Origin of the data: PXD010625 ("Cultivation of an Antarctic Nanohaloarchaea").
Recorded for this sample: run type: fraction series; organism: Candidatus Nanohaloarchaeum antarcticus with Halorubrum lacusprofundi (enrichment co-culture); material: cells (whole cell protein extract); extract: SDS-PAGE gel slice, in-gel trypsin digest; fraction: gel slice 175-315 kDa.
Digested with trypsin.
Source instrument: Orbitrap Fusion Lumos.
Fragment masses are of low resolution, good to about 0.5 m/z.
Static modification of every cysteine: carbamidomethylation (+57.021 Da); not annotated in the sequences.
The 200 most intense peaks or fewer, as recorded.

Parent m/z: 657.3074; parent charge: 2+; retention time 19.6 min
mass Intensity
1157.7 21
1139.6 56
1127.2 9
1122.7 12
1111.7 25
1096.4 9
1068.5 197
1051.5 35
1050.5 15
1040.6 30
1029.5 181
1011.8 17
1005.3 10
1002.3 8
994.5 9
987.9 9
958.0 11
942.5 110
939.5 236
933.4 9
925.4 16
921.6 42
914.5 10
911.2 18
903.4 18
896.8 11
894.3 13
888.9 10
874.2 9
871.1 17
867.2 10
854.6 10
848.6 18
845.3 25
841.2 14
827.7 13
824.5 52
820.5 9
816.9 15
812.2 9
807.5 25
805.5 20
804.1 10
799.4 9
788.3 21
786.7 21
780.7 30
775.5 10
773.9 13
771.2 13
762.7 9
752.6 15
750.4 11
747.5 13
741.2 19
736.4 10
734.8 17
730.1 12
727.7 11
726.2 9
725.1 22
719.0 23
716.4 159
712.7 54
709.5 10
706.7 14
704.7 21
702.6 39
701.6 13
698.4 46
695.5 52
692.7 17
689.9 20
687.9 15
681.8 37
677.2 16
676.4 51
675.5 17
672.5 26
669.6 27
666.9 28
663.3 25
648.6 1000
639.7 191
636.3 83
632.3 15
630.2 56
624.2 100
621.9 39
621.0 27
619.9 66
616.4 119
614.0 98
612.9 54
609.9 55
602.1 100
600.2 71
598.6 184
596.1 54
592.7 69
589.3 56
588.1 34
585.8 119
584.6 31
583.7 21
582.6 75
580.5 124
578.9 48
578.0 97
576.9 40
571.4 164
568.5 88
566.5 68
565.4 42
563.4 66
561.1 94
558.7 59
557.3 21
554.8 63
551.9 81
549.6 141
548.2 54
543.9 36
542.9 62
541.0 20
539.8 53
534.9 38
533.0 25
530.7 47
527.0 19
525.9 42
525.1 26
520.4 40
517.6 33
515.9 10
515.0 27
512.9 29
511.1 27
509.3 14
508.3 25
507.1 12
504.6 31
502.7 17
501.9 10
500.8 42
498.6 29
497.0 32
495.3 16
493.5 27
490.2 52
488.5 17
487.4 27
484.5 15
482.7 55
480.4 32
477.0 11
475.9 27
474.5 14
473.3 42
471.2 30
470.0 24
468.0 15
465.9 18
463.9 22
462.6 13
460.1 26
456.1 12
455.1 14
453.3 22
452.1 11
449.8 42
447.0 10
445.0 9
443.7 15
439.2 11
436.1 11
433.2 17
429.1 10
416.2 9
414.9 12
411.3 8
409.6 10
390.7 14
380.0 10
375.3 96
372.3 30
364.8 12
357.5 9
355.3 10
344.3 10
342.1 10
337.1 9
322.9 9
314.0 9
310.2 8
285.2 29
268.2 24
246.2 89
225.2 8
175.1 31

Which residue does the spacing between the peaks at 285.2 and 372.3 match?
The gap comes to 87.1. The residue that fits is serine (S), residue mass 87.0.

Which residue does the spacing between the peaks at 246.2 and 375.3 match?
The gap amounts to 129.1; the matching residue is glutamate (E) at residue mass 129.0.

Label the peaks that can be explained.
175.1 y1
246.2 y2
375.3 y3
490.2 y4
716.4 y6
942.5 y8
1029.5 y9
285.2 b2
372.3 b3
824.5 b7
939.5 b8
1068.5 b9
1139.6 b10
473.3 y4-NH3
698.4 y6-H2O
268.2 b2-NH3
580.5 b5-H2O
807.5 b7-NH3
921.6 b8-H2O
1051.5 b9-NH3
648.6 parent-H2O^2
474.5 y4-NH3+i

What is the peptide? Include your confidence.
- QRSPEPEDEAR (high)

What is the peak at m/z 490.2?
Identity of m/z 490.2: y4 - the last 4 residues (DEAR), charge 1+.

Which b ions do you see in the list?
b2, b3, b7, b8, b9 and b10.

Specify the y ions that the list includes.
y1, y2, y3, y4, y6, y8 and y9.